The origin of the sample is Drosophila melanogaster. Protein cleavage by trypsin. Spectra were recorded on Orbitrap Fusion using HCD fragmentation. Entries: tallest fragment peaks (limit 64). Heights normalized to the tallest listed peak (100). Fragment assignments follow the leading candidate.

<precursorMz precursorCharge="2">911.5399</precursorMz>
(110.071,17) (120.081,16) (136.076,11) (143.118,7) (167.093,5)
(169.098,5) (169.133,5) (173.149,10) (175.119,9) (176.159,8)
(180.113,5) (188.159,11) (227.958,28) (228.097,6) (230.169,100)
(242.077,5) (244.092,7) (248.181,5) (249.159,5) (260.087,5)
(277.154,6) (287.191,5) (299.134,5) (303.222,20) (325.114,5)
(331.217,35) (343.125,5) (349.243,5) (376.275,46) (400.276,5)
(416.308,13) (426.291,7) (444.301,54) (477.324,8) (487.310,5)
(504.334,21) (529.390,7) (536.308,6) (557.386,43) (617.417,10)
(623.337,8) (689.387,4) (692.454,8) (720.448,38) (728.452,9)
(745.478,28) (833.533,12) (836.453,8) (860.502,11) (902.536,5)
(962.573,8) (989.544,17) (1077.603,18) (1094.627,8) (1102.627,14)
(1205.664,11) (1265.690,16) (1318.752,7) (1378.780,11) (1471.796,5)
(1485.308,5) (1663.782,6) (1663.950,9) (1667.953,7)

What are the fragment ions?
136.076: immonium Y
230.169: tag ion
244.092: internal DQ
249.159: internal IY-CO
277.154: internal IY
303.222: a1
331.217: b1
376.275: y1
416.308: a2
426.291: b2-H2O
444.301: b2
487.310: y2-NH3
504.334: y2
529.390: a3
557.386: b3
617.417: y3
692.454: a4
720.448: b4
728.452: y4-NH3
745.478: y4
833.533: b5
860.502: y5
902.536: parent-H2O 2+
962.573: b6
989.544: y6
1077.603: b7
1102.627: y7
1205.664: b8
1265.690: y8
1318.752: b9
1378.780: y9

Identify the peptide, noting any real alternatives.
1. (tmt)-TIIYIEDQLQK(tmt) (99%)

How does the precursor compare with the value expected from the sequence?
The calculated value is m/z 911.5399, and the resulting error is -0.1 ppm.